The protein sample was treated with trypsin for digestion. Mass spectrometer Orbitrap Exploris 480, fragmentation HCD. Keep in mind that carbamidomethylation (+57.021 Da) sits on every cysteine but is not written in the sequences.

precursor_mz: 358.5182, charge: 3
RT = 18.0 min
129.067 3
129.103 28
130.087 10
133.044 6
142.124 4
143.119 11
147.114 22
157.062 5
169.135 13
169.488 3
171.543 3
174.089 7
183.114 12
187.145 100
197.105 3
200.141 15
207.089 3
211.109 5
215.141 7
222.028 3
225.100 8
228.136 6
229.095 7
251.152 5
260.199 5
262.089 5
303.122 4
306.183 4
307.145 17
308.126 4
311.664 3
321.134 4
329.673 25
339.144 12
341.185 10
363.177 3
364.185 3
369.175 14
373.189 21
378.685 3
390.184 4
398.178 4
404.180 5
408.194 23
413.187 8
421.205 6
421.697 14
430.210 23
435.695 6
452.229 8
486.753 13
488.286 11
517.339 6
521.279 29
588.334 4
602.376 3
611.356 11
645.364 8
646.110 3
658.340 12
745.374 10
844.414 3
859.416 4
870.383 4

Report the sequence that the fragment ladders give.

At charge 3+, a precursor m/z of 358.5182 gives a neutral mass of 1072.533 Da.

The y ions, taken from the C-terminus, build up from water plus a proton (19.018):
y1 147.114: +128.096 = K
y2 307.145: +160.031 = C(+57.02)
y3 408.194: +101.049 = T
y4 521.279: +113.085 = L/I
y5 658.340: +137.061 = H
y6 745.374: +87.034 = S
y7 859.416: +114.042 = N
Delta mass, final y ion to intact peptide (MH+): 214.12 = a gap that fits L/I + T (order open)

Sequence with mass gaps: [gap 214.12]NSHLTCK. L stands for leucine or isoleucine, which have the same mass.

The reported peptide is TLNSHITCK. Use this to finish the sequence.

The gap of 214.12 is TL, calculated 214.132.
Calculated mass 1072.534 Da; observed 1072.533 Da.

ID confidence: very strong, 99%
Interpreted peaks:
147.114  y1
307.145  y2
408.194  y3
521.279  y4
658.340  y5
329.673  y5^2
745.374  y6
373.189  y6^2
859.416  y7
430.210  y7^2
486.753  y8^2
215.141  b2
129.103  y1-H2O
130.087  y1-NH3
390.184  y3-H2O
364.185  y6-H2O^2
421.205  y7-H2O^2
421.697  y7-NH3^2
187.145  a2
197.105  internal SH-CO
200.141  internal LN-CO
207.089  internal SH-H2O
225.100  internal SH
228.136  internal LN
251.152  internal HI
262.089  internal TC
321.134  internal NSH-H2O
339.144  internal NSH
452.229  internal LNSH
133.044  imm C(cam)